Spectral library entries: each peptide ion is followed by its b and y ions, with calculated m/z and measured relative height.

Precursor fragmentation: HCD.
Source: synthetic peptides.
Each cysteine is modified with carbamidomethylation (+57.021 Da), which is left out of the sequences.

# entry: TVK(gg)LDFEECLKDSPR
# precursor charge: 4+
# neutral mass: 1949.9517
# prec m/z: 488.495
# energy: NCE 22
MZ | I(rel) | Ion
----- | ----- | -----
201.123 | 180 | b2
222.134 | 30 | b3^2
278.676 | 20 | b4^2
336.190 | 90 | b5^2
359.204 | 30 | y3
409.724 | 20 | b6^2
427.536 | 130 | y10^3
438.224 | 30 | y7^2
443.261 | 70 | b3
465.878 | 20 | y11^3
474.231 | 130 | y4
502.745 | 190 | y8^2
503.573 | 30 | y12^3
556.345 | 20 | b4
567.266 | 370 | y9^2
584.286 | 1000 | y13^3
602.326 | 20 | y5
617.309 | 100 | y14^3
640.801 | 450 | y10^2
671.372 | 60 | b5
698.314 | 290 | y11^2
754.856 | 50 | y12^2
818.441 | 10 | b6
END

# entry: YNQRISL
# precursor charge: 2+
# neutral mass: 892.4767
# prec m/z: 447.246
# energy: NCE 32
MZ | I(rel) | Ion
----- | ----- | -----
132.102 | 500 | y1
219.134 | 240 | y2
278.114 | 90 | b2
281.640 | 40 | b4^2
488.319 | 150 | y4
562.273 | 250 | b4
616.378 | 650 | y5
675.357 | 50 | b5
730.421 | 1000 | y6
762.389 | 250 | b6
END

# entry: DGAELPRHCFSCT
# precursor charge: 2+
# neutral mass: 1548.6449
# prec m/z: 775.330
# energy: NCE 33
MZ | I(rel) | Ion
----- | ----- | -----
120.066 | 40 | y1
173.056 | 450 | b2
244.093 | 780 | b3
280.096 | 370 | y2
367.128 | 120 | y3
373.135 | 780 | b4
438.720 | 40 | b8^2
486.219 | 110 | b5
514.197 | 30 | y4
518.735 | 360 | b9^2
532.724 | 170 | y8^2
583.272 | 20 | b6
589.266 | 160 | y9^2
592.269 | 200 | b10^2
635.785 | 250 | b11^2
653.787 | 50 | y10^2
674.227 | 30 | y5
689.306 | 40 | y11^2
715.801 | 110 | b12^2
717.816 | 160 | y12^2
739.373 | 170 | b7
811.286 | 70 | y6
876.432 | 220 | b8
967.387 | 60 | y7
1036.463 | 90 | b9
1064.440 | 1000 | y8
1177.524 | 160 | y9
1183.531 | 80 | b10
1270.563 | 50 | b11
1306.567 | 70 | y10
END

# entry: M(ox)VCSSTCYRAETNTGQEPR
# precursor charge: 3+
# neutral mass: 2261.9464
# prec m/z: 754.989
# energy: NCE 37
MZ | I(rel) | Ion
----- | ----- | -----
175.119 | 60 | y1
247.111 | 110 | b2
272.172 | 570 | y2
407.142 | 60 | b3
586.294 | 90 | y5
629.810 | 50 | y11^2
687.342 | 50 | y6
711.342 | 50 | y12^2
791.357 | 110 | y13^2
801.385 | 50 | y7
841.881 | 100 | y14^2
885.397 | 220 | y15^2
902.433 | 120 | y8
928.913 | 400 | y16^2
1008.929 | 1000 | y17^2
1031.475 | 40 | y9
1058.463 | 150 | y18^2
1102.512 | 100 | y10
END

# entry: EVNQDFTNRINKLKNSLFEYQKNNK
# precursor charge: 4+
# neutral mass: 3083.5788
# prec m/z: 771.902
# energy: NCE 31
MZ | I(rel) | Ion
----- | ----- | -----
147.113 | 200 | y1
229.118 | 475 | b2
261.156 | 200 | y2
343.161 | 100 | b3
375.199 | 225 | y3
397.711 | 175 | y6^2
503.294 | 325 | y4
535.767 | 175 | y8^2
542.626 | 100 | y13^3
631.352 | 325 | y5
692.846 | 175 | y11^2
751.082 | 150 | y18^3
756.894 | 225 | y12^2
784.764 | 325 | y19^3
794.416 | 400 | y6
813.436 | 200 | y13^2
833.787 | 450 | y20^3
872.129 | 750 | y21^3
904.136 | 125 | b22^3
914.816 | 475 | y22^3
923.458 | 425 | y7
934.505 | 125 | y15^2
942.151 | 175 | b23^3
952.830 | 1000 | y23^3
1070.526 | 400 | y8
1270.643 | 125 | y10
END

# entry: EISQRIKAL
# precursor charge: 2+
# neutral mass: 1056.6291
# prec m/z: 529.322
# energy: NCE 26
MZ | I(rel) | Ion
----- | ----- | -----
132.102 | 170 | y1
203.139 | 290 | y2
243.134 | 250 | b2
331.234 | 180 | y3
408.259 | 270 | y7^2
428.256 | 120 | b7^2
444.318 | 60 | y4
463.775 | 940 | b8^2
464.801 | 150 | y8^2
600.419 | 80 | y5
727.410 | 190 | b6
728.478 | 50 | y6
815.510 | 1000 | y7
855.505 | 380 | b7
END

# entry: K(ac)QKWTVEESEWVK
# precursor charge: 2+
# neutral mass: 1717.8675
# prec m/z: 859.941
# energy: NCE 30
MZ | I(rel) | Ion
----- | ----- | -----
147.113 | 340 | y1
246.181 | 290 | y2
299.171 | 1000 | b2
427.266 | 210 | b3
432.261 | 330 | y3
471.756 | 30 | b7^2
536.277 | 80 | b8^2
561.303 | 100 | y4
579.793 | 80 | b9^2
613.346 | 360 | b4
644.314 | 130 | b10^2
648.335 | 250 | y5
710.859 | 400 | y11^2
714.393 | 100 | b5
737.354 | 130 | b11^2
774.888 | 60 | y12^2
777.378 | 210 | y6
813.462 | 160 | b6
906.420 | 300 | y7
942.504 | 100 | b7
1005.489 | 240 | y8
1071.547 | 110 | b8
1106.536 | 800 | y9
1158.579 | 70 | b9
1287.622 | 360 | b10
1292.616 | 820 | y10
1420.711 | 420 | y11
1473.701 | 100 | b11
1572.769 | 40 | b12
END